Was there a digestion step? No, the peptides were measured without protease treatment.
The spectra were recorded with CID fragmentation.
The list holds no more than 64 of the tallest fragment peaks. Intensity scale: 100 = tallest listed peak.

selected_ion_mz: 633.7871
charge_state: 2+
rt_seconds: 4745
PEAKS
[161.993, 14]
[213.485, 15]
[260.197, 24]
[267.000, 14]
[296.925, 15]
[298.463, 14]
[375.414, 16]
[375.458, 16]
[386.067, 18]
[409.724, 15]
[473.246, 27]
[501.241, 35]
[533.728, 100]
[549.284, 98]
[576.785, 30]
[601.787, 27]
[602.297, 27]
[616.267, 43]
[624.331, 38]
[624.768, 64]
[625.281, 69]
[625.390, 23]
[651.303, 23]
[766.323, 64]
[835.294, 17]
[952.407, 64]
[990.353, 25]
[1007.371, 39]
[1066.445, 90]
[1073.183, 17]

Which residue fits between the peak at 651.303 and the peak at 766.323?
With a residue mass of 115.027, aspartate (D) matches the gap of 115.020.

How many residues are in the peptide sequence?
Length: 10 residues.

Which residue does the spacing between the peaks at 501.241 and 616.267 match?
Subtraction gives 115.026, which matches the residue mass of aspartate (D) (115.027).

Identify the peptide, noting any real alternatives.
VTNWDDM(+15.99)EKI, almost certain

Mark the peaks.
260.197 [y2], 473.246 [a4], 501.241 [b4], 533.728 [y8²⁺], 601.787 [parent-CH4SO²⁺], 616.267 [b5], 624.768 [parent-H2O²⁺], 625.281 [parent-NH3²⁺], 651.303 [y5], 766.323 [y6], 952.407 [y7], 990.353 [b8-NH3], 1007.371 [b8], 1066.445 [y8]

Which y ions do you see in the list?
y2, y5, y6, y7 and y8.